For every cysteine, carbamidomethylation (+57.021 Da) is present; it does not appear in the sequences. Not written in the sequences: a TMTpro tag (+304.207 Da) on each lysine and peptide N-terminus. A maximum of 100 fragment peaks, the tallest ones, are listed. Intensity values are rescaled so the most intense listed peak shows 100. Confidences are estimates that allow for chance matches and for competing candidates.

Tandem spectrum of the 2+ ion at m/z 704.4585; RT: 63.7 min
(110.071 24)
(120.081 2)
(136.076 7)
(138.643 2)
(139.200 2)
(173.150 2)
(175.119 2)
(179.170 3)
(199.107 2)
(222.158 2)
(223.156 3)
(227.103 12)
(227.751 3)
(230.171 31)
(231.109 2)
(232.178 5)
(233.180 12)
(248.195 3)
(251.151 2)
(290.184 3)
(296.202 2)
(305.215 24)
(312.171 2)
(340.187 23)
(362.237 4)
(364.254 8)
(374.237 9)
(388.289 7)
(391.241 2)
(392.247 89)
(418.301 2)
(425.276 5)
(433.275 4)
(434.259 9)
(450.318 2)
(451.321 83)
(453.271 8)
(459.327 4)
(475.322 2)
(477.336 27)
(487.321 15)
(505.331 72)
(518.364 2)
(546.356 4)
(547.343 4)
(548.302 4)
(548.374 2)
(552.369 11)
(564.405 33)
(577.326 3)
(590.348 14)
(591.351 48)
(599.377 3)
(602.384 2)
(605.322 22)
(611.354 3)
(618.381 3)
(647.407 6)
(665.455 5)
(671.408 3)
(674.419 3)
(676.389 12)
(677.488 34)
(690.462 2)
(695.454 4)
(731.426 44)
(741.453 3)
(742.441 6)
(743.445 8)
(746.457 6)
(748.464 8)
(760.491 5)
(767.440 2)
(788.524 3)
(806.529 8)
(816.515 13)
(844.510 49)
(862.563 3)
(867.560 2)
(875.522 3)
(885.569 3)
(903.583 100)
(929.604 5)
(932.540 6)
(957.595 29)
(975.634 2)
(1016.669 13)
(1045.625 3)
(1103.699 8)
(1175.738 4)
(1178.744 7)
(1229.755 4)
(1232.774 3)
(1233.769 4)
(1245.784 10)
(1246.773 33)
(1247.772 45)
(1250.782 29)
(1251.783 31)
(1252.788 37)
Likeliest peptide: SLPEILK
Reliability: medium, 70%
Other candidates: SLPELIK, very low, 25%
Neutral mass: 1406.902 Da
Annotated peaks (first sequence): 903.583 is y(5), 392.247 is b(1), 451.321 is y(1), 505.331 is b(2), 844.510 is b(5), 731.426 is b(4), 677.488 is y(3), 564.405 is y(2), 957.595 is b(6), 477.336 is a(2), 305.215 is intact tag, 340.187 is internal LPE, 487.321 is b(2)-H2O, 1016.669 is y(6), 816.515 is a(5), 227.103 is internal PE, 364.254 is a(1), 806.529 is y(4), 453.271 is internal LPEI, 929.604 is a(6), 695.454 is precursor-H2O(2+), 885.569 is y(5)-H2O, 788.524 is y(4)-H2O, 199.107 is internal PE-CO, 602.384 is b(3)

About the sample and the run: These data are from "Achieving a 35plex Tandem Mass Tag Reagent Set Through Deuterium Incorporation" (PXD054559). Taxonomy: Homo sapiens. Conditions of this sample: material: cells. The digest was prepared with trypsin. The technique used to fragment the peptides was HCD.